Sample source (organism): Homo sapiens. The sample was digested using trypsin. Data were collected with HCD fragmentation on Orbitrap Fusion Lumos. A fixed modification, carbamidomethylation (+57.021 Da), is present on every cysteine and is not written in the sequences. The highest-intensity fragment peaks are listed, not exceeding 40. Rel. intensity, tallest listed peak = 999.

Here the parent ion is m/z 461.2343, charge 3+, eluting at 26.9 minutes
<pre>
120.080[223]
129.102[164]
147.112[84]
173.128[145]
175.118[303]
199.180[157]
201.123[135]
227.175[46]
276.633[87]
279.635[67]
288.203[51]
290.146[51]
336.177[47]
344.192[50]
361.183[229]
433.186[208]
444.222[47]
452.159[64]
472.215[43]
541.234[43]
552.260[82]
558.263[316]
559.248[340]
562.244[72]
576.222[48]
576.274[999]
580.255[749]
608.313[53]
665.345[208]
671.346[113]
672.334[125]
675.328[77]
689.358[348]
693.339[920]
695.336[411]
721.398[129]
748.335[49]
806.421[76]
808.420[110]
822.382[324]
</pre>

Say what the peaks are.
175.118 y1, 290.146 y2, 361.183 y3, 576.274 y5, 689.358 y6, 433.186 b4, 580.255 b5, 693.339 b6, 806.421 b7, 444.222 y4-H2O, 558.263 y5-H2O, 559.248 y5-NH3, 279.635 y5-H2O²⁺, 671.346 y6-H2O, 672.334 y6-NH3, 336.177 y6-H2O²⁺, 562.244 b5-H2O, 675.328 b6-H2O, 552.260 a5, 665.345 a6, 199.180 internal LI-CO, 227.175 internal LI, 452.159 internal GSCF, 120.080 imm F

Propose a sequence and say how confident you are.
KGSCFLINTADR
ID confidence: 99%